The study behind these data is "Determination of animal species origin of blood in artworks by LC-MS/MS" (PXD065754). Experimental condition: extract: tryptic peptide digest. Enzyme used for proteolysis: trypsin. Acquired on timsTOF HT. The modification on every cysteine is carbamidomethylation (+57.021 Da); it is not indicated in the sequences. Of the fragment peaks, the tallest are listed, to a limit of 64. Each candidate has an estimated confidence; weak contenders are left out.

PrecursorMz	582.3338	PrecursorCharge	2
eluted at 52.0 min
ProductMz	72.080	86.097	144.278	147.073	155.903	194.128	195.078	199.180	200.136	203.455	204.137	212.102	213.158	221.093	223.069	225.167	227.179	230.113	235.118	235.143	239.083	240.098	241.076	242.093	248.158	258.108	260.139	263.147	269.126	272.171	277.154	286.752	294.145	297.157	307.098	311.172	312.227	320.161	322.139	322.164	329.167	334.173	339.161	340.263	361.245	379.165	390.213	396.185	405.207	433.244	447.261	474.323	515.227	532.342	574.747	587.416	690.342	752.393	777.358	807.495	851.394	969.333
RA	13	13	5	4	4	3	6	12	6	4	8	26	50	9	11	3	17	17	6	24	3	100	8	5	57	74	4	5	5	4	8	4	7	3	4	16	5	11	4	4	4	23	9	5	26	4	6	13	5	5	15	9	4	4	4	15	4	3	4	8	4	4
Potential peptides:
#1 EQVGYLLLTK, probability 0.90
Mods: none
Chemical formula: C54H90N12O16
Theoretical neutral mass: 1162.6598 Da
Bond coverage: 6 of 9
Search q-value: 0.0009
Measured neutral mass: 1162.653 Da
Identified fragments: {"immonium V": 72.080, "immonium L/I": 86.097, "int. GY": 221.093, "a2": 230.113, "b2-H2O": 240.098, "y2": 248.158, "b2": 258.108, "int. YL": 277.154, "int. VGY": 320.161, "int. GYL": 334.173, "b3-H2O": 339.161, "y3": 361.245, "b4-H2O": 396.185, "int. VGYL": 433.244, "int. GYLL": 447.261, "y4": 474.323, "y5": 587.416, "b6": 690.342, "y7": 807.495}